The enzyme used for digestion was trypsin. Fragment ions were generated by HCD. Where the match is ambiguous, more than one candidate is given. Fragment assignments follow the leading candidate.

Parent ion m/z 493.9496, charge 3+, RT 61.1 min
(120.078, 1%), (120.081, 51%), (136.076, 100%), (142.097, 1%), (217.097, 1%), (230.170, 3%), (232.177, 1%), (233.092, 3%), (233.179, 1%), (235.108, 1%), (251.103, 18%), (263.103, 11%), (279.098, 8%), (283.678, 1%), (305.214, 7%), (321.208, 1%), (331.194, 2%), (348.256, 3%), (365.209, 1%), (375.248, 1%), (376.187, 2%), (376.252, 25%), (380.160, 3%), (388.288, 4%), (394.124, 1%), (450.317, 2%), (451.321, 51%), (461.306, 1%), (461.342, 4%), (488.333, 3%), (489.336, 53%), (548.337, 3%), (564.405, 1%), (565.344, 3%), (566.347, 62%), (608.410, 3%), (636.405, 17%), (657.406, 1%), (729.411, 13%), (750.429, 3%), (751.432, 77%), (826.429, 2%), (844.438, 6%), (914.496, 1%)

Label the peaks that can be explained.
451.321 [y(1) +K(tmtpro)]; 566.347 [y(2) +D]; 283.678 [y(2)++]; 729.411 [y(3) +Y]; 365.209 [y(3)++]; 844.438 [y(4) +D]; 376.252 [b(1) +(tmtpro)-A]; 489.336 [b(2) +L]; 636.405 [b(3) +F]; 751.432 [b(4) +D]; 914.496 [b(5) +Y]; 548.337 [y(2)-H2O]; 826.429 [y(4)-H2O]; 348.256 [a(1)]; 461.342 [a(2)]; 608.410 [a(3)]; 235.108 [FD-CO internal]; 251.103 [DY-CO internal]; 263.103 [FD internal]; 279.098 [DY internal]; 376.187 [LFD internal]; 394.124 [DYD internal]; 120.081 [imm F]; 136.076 [imm Y]; 305.214 [whole tag]

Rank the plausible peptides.
(tmtpro)-ALFDYDK(tmtpro) (secure)